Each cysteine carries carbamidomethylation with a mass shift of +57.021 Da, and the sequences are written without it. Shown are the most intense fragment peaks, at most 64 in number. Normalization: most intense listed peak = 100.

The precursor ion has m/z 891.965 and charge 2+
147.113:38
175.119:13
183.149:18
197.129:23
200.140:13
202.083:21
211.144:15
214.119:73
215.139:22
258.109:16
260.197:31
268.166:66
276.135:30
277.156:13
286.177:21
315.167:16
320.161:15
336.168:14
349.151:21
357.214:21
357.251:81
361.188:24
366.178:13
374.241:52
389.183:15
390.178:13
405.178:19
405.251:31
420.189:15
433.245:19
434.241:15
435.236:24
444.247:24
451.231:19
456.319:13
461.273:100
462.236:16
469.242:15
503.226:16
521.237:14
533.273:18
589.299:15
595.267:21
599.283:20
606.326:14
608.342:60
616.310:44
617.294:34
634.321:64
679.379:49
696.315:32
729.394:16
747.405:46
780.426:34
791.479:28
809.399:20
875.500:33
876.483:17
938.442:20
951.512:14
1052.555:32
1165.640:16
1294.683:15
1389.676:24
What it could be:
1. VNFQELTCPTHVPLK 50%
2. VNFQELTCPTHVPIK 50%
Measured neutral mass: 1781.915 Da
Assigned peaks (first sequence):
mz,ion
147.113,y1
214.119,b2
260.197,y2
336.168,internal PTH
357.251,y3
361.188,b3
390.178,internal NFQ
405.178,internal FQE
435.236,internal PTHV
456.319,y4
791.479,y7
951.512,y8
1052.555,y9
1165.640,y10
1294.683,y11

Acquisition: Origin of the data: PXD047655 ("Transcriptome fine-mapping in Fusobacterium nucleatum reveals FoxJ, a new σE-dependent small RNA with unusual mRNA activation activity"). The sample was taken from Fusobacterium nucleatum subsp. nucleatum ATCC 23726. Experimental condition: strain: ATCC 23726; material: cells; genome: NZ_CP028109.1. Cleavage enzyme: trypsin. MS instrument: Orbitrap Fusion | fragmentation: HCD.